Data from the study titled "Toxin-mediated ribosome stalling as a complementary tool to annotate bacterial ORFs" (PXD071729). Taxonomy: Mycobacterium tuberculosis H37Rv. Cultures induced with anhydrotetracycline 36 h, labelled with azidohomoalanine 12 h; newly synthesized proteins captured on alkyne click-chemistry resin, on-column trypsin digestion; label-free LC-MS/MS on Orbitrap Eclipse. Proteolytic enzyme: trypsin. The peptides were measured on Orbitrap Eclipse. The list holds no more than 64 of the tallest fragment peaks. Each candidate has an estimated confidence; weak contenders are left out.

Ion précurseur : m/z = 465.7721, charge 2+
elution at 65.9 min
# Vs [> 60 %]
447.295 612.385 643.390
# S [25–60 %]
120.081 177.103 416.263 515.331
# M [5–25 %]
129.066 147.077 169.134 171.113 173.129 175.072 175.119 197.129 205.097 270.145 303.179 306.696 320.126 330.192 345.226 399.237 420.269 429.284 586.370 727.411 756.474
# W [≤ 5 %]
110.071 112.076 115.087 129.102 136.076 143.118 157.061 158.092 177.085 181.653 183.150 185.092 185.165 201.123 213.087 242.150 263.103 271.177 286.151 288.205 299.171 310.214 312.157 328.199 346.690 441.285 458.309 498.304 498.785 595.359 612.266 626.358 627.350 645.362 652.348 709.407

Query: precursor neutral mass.
By the relation M = (m/z − 1.00728) × 2, M is 929.530 Da.

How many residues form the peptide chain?
Length: 10 residues.

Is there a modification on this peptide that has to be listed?
None to report.

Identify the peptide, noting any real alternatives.
SSLGAGLGLR, 0.99

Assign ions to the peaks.
147.077: a2, 157.061: b2-H2O, 158.092: y1-NH3, 175.072: b2, 175.119: y1, 242.150: int LGA, 270.145: b3-H2O, 271.177: y2-NH3, 288.205: y2, 299.171: int LGAG, 328.199: y3-NH3, 345.226: y3, 441.285: y4-NH3, 458.309: y4, 498.304: y5-NH3, 515.331: y5, 586.370: y6, 626.358: y7-NH3, 643.390: y7, 756.474: y8